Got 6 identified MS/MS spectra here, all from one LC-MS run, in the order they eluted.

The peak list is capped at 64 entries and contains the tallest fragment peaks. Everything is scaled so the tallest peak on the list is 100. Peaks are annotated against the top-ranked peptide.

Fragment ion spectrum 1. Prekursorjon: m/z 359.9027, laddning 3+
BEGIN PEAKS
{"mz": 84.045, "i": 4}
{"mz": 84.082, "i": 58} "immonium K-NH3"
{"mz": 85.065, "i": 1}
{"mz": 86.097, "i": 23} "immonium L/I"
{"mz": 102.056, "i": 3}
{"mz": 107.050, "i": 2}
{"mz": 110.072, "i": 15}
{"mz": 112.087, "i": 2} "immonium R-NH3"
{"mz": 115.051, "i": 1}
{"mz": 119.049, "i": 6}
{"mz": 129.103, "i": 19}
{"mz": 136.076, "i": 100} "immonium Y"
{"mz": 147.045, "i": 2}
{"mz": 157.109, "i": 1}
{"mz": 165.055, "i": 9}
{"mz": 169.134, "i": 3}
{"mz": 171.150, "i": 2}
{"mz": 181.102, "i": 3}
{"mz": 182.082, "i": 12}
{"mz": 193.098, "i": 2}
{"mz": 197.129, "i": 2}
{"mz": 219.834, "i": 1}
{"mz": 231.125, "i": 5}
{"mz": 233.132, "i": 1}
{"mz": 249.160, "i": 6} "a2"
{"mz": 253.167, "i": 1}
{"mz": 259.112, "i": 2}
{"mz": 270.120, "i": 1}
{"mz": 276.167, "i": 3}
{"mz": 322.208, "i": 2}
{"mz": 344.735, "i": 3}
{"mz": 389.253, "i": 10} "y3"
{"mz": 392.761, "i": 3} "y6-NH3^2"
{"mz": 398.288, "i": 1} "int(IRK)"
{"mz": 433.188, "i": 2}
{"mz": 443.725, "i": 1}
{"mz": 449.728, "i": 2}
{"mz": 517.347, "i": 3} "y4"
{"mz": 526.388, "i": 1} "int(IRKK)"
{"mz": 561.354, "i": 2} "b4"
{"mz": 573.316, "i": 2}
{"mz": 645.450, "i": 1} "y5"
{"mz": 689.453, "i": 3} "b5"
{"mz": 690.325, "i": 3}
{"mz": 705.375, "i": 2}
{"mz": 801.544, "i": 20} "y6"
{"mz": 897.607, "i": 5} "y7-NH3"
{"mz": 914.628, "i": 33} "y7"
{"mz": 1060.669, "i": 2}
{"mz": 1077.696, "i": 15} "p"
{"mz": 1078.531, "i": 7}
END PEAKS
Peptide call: YIRKKTRL [secure, 99%]
Theoretical neutral mass: 1076.6818 Da; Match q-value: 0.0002; Observed mass: 1076.686 Da; Residues the ladder does not order: T6-L8

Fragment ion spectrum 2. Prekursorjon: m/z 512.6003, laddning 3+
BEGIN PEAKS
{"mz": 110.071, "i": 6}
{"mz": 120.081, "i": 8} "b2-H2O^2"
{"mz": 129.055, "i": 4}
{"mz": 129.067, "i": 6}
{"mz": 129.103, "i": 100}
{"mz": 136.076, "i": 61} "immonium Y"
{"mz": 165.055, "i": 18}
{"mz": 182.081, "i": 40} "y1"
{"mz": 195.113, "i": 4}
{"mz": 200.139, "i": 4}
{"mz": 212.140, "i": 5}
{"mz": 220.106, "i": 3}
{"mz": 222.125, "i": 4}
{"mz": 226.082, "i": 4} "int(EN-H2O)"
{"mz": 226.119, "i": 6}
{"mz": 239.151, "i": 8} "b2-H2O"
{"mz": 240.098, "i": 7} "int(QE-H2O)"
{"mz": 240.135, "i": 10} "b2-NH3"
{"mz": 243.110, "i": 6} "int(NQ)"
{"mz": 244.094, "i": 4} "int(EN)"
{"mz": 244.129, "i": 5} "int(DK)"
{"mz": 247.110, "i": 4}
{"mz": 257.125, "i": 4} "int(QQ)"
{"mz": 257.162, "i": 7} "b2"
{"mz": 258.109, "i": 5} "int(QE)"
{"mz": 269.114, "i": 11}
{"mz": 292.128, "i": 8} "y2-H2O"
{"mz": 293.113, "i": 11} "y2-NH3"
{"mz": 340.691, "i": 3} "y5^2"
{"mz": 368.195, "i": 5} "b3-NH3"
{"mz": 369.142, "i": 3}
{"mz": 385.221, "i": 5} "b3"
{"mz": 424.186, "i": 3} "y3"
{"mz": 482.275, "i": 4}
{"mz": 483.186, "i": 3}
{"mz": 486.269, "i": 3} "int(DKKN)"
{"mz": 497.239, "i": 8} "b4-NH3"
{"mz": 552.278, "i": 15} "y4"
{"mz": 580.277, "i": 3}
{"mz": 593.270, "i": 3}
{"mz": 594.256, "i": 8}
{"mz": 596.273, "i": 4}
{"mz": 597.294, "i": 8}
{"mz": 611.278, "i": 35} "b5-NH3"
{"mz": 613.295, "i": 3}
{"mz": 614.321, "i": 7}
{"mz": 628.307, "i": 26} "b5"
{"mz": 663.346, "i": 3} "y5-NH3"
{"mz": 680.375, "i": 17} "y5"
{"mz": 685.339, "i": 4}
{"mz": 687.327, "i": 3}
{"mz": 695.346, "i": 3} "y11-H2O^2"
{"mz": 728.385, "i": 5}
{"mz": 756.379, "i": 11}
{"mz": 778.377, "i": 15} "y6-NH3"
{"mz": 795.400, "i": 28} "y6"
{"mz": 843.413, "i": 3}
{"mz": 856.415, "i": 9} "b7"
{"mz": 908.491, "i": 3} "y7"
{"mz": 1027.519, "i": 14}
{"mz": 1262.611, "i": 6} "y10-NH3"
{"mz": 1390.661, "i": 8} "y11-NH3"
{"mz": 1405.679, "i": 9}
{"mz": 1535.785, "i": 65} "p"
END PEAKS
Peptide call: KQQENIDKKNQY [secure, 99%]
Theoretical neutral mass: 1534.7740 Da; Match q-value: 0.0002; Observed mass: 1534.779 Da; Residues the ladder does not order: K1-Q2, E4-N5, N10-Q11

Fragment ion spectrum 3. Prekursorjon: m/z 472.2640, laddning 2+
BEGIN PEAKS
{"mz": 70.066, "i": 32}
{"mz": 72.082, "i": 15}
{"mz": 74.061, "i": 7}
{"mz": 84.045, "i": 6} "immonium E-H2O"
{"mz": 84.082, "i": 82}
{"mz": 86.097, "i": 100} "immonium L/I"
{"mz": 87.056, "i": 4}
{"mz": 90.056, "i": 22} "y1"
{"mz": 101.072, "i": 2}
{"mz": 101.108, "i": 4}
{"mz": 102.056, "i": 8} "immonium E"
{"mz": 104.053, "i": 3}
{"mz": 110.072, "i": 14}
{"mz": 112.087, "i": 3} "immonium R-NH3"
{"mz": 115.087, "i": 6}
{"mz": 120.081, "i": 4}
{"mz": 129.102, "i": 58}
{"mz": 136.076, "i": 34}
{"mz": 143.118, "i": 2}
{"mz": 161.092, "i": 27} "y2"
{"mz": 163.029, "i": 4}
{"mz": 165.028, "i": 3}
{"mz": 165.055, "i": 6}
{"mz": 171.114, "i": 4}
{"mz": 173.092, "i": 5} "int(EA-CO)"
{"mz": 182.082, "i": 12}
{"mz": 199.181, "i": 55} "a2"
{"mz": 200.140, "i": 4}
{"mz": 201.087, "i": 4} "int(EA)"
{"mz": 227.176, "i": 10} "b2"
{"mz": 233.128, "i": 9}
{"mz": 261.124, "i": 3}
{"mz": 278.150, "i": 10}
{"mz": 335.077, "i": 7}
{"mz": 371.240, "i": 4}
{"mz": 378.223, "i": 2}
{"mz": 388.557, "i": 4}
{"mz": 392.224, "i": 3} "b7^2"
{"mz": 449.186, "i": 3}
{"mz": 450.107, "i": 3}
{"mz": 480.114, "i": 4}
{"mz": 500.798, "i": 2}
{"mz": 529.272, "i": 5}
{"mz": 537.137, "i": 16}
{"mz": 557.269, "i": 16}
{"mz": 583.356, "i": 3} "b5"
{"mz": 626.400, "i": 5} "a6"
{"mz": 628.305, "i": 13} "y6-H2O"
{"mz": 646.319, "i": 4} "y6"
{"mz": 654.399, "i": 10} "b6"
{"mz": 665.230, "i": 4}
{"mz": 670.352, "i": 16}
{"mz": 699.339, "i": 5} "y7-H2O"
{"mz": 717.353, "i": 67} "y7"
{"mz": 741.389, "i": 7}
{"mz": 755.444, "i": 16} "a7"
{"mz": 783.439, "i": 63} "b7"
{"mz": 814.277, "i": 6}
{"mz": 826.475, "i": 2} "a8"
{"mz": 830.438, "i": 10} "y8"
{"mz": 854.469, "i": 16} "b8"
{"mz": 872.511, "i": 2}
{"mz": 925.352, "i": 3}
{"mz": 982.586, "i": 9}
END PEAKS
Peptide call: LIAREAEAA [secure, 99%]
Theoretical neutral mass: 942.5134 Da; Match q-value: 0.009; Observed mass: 942.513 Da; Residues the ladder does not order: R4-E5

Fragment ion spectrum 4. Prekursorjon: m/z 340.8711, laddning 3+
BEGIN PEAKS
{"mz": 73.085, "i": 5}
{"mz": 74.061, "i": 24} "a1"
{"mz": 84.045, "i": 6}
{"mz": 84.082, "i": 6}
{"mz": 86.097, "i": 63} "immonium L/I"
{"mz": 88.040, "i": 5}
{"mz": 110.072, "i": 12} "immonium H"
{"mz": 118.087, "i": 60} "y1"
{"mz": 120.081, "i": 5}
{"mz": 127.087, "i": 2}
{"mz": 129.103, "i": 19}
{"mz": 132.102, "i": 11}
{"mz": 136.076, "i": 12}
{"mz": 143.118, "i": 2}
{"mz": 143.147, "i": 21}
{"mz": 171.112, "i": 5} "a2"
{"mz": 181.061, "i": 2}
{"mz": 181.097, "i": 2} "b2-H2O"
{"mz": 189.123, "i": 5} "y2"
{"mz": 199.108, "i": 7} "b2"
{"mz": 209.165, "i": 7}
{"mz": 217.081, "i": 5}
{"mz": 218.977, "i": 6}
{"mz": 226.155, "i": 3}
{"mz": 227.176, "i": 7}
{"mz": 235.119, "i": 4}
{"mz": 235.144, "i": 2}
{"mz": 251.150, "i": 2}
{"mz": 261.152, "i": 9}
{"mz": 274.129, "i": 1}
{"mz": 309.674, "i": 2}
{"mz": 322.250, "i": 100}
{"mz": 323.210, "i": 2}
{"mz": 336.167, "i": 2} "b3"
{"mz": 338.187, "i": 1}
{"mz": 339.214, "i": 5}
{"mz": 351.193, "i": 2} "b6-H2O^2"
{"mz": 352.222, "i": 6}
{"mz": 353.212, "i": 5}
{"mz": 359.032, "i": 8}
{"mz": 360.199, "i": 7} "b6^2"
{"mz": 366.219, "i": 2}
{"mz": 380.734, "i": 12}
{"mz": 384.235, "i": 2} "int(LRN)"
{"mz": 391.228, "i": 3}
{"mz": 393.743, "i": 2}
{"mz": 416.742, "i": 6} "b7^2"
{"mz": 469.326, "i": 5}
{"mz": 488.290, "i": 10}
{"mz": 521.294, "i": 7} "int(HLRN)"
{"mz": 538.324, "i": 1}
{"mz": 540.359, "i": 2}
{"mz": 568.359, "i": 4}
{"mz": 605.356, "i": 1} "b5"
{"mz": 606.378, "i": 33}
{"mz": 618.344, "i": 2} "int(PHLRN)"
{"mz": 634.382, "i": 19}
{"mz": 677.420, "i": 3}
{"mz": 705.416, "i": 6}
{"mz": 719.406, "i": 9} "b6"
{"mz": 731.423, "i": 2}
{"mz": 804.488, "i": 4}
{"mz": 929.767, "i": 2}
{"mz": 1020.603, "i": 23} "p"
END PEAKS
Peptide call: TPHLRNLAV [secure, 99%]
Theoretical neutral mass: 1019.5876 Da; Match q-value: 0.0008; Observed mass: 1019.591 Da; Residues the ladder does not order: T1-P2, L4-R5

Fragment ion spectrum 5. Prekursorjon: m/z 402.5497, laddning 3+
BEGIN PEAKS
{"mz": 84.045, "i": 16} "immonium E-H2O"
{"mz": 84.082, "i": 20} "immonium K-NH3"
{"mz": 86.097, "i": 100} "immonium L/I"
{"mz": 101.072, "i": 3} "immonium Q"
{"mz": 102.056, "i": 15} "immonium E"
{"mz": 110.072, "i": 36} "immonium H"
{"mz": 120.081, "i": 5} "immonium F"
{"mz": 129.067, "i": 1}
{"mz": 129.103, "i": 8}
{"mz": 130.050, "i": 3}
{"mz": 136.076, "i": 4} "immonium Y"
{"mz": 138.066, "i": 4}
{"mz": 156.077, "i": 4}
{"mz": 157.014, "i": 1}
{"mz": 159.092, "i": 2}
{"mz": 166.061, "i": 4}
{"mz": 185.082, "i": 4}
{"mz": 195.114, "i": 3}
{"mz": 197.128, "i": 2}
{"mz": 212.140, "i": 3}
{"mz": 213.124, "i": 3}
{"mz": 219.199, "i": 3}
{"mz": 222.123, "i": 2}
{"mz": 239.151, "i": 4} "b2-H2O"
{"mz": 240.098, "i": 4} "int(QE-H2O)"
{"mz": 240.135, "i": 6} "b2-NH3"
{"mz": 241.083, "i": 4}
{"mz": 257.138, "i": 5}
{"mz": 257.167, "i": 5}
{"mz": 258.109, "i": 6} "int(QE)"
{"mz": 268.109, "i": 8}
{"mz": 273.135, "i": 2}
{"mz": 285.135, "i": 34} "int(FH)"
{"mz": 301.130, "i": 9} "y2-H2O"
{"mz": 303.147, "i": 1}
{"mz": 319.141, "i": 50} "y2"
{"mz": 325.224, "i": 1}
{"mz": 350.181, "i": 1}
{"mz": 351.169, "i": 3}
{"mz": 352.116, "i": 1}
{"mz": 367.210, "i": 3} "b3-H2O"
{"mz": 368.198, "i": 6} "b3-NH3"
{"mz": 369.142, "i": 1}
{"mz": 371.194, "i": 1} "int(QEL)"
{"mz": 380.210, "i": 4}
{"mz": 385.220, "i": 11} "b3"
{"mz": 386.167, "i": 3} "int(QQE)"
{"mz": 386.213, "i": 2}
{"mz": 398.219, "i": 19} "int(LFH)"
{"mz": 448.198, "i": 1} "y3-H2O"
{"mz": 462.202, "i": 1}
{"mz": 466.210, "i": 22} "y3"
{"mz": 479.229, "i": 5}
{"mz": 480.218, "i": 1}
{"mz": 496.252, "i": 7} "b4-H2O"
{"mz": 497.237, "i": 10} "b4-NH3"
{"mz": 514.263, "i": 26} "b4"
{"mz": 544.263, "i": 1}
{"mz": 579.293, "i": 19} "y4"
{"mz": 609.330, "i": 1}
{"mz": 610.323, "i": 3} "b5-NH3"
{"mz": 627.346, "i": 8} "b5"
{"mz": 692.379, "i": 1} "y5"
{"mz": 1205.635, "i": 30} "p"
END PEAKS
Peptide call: KQQELLFHY [secure, 99%]
Theoretical neutral mass: 1204.6241 Da; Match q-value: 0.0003; Observed mass: 1204.627 Da; Residues the ladder does not order: K1-Q3, H8-Y9

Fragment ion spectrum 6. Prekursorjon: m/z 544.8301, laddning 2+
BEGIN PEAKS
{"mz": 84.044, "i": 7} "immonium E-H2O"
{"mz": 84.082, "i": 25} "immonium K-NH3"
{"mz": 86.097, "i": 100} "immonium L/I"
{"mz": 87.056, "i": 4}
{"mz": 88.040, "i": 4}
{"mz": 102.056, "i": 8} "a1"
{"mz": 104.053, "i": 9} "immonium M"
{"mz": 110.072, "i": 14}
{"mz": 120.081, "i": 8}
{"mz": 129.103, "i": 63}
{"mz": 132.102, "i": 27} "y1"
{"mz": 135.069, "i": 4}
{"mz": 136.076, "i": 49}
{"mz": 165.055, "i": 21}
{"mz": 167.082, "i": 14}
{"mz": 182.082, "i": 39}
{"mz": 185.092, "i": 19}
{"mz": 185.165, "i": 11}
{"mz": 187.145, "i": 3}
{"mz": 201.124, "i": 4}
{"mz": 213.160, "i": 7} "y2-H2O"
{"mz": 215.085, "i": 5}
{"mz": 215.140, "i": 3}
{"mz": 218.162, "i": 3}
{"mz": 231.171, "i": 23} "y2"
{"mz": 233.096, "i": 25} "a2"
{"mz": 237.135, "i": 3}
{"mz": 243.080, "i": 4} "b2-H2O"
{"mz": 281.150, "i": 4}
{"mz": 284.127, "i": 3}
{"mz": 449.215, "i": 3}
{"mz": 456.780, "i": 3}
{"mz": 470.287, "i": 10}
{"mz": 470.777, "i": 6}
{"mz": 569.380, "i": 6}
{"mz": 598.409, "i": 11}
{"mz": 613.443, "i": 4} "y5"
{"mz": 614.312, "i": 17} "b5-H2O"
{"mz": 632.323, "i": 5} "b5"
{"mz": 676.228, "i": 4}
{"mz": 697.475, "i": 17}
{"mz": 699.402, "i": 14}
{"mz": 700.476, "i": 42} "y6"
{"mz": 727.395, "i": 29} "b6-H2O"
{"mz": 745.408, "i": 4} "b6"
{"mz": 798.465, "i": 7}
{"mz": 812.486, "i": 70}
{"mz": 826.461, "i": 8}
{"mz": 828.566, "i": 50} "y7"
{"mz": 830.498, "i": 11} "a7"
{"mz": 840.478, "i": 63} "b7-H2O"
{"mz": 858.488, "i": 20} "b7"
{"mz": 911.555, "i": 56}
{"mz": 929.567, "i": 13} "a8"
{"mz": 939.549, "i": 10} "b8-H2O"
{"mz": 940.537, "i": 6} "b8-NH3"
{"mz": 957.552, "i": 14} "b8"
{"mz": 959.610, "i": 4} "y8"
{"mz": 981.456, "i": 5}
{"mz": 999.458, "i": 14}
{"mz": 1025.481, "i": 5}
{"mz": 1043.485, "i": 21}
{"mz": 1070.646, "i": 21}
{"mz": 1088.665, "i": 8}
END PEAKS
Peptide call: EMKSRILVI [secure, 99%]
Theoretical neutral mass: 1087.6424 Da; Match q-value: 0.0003; Observed mass: 1087.646 Da; Residues the ladder does not order: none

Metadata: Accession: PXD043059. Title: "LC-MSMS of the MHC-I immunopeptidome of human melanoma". The sample under study is from Homo sapiens. The sample: extract: MHC class I immunoprecipitated peptides. The samples were not digested with a protease. The mass spectrometer used for acquisition was orbitrap.